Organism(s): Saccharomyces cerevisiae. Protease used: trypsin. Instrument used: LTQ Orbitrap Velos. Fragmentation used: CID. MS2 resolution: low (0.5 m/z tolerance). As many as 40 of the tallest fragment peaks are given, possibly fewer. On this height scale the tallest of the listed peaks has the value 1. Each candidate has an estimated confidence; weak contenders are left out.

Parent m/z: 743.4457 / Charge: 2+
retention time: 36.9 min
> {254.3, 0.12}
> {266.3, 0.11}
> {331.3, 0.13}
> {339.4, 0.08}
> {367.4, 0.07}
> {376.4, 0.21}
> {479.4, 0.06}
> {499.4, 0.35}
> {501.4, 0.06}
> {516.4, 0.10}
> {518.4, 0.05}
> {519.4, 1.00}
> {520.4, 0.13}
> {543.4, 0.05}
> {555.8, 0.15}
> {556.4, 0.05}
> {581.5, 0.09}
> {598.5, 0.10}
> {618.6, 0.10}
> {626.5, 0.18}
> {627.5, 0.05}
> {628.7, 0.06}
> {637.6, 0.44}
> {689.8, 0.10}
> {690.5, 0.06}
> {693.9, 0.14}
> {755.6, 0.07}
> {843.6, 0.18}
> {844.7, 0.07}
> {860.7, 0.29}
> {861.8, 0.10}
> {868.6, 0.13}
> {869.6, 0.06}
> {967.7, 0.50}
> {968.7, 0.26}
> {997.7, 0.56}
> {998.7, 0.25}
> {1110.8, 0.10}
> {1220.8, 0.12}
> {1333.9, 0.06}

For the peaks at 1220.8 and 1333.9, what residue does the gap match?
The gap amounts to 113.1; the matching residue is leucine or isoleucine (L/I) at residue mass 113.1.

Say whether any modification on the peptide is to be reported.
Yes, report a heavy SILAC label on K13.

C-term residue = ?
Lysine [K].

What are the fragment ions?
y(2) +LK(+6) (266.3), y(5) +PGV (519.4), y(6) +V (618.6), y(8) +QN (860.7), y(9) +H (997.7), y(9)^2 (499.4), y(10) +I (1110.8), y(11)^2 +Y (637.6), b(3) +VLY (376.4), b(5) +IH (626.5), b(7) +QN (868.6), b(8) +V (967.7), b(11) +PGV (1220.8), b(12) +L (1333.9), y(5)-H2O (501.4), y(8)-NH3 (843.6), a(5) (598.5), y(5) iso1 (520.4), b(5) iso1 (627.5), y(8)-NH3 iso1 (844.7), y(8) iso1 (861.8), b(7) iso1 (869.6), b(8) iso1 (968.7), y(9) iso1 (998.7)

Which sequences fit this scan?
VLYIHQNVPGVLK(+6)
Reliability: 0.99

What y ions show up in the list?
y2, y5, y6, y8, y9, y10 and y11.

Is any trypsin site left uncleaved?
None.

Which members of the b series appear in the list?
b3, b5, b7, b8, b11 and b12.